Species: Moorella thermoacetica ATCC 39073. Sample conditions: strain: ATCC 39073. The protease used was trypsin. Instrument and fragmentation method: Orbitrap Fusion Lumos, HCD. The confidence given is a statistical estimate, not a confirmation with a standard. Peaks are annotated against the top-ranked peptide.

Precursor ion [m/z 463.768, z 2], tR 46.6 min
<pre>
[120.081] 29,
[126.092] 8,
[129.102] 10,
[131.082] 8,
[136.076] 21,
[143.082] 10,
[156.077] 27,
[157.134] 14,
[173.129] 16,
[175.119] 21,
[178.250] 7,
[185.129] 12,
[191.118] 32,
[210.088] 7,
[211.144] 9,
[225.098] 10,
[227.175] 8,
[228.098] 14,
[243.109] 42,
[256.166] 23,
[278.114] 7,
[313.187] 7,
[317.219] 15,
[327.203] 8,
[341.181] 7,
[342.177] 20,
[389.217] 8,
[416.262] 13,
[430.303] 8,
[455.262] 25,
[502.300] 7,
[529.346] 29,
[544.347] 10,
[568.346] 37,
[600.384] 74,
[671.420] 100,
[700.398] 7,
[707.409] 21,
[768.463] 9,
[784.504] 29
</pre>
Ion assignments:
m/z 131.08: a2+
m/z 156.08: y1+
m/z 225.10: y2-H2O+
m/z 228.10: b3-H2O+
m/z 243.11: y2+
m/z 341.18: b4-H2O+
m/z 342.18: y3+
m/z 455.26: y4+
m/z 568.35: y5+
m/z 768.46: y7+
Peptide: GTSILLVSH
Estimated confidence: confident, 99%
Modifications: none
Calculated mass: 925.5233 Da
Matched intensity: 26%
From protein: Teichoic acids export ATP-binding protein TagH (tagH, A0A1J5JMI5)
Precursor neutral mass: 925.521 Da
Specificity: one end was not made by the enzyme